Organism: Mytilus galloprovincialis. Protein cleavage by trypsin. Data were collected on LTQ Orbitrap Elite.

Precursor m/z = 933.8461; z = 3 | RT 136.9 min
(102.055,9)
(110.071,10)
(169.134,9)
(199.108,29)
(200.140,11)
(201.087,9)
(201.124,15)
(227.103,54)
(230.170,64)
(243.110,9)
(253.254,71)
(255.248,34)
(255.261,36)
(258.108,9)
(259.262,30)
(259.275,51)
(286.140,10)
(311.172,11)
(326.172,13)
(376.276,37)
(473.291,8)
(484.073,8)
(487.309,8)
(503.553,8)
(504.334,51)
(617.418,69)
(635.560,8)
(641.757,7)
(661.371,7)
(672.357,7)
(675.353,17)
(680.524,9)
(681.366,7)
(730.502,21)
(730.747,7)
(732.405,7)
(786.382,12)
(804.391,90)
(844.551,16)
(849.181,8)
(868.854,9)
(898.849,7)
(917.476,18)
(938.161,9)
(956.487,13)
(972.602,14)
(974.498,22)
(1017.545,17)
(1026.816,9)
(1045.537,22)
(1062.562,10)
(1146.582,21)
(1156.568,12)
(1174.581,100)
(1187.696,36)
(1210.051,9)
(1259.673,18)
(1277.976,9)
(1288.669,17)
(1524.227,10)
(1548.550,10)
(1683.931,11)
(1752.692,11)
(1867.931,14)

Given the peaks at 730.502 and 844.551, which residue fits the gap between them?
A difference of 114.049 is observed; it matches asparagine (N), residue mass 114.043.

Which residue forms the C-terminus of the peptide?
Lysine (K)

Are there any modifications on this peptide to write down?
Yes, the peptide is modified: a TMT 6/10/11-plex tag on K4 and a TMT 6/10/11-plex tag on K22.

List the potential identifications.
ESDK(tmt)DIGAELPEVGSAQNILQK(tmt)
Confidence: 99%

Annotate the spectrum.
102.06: a1; 199.11: internal PE-CO; 201.09: internal AE; 227.10: internal PE; 230.17: tag ion; 243.11: internal QN; 258.11: internal GAE; 286.14: internal DIG; 326.17: internal PEV; 376.28: y1; 473.29: internal DK(tmt); 487.31: y2-NH3; 504.33: y2; 617.42: y3; 675.35: internal SDK(tmt)D; 730.50: y4; 786.38: b5-H2O; 804.39: b5; 844.55: y5; 917.48: b6; 956.49: b7-H2O; 972.60: y6; 974.50: b7; 1017.55: a8; 1045.54: b8; 1146.58: a9; 1156.57: b9-H2O; 1174.58: b9; 1187.70: y9

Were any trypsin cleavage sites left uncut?
Yes, 1; the enzyme did not cut after K4.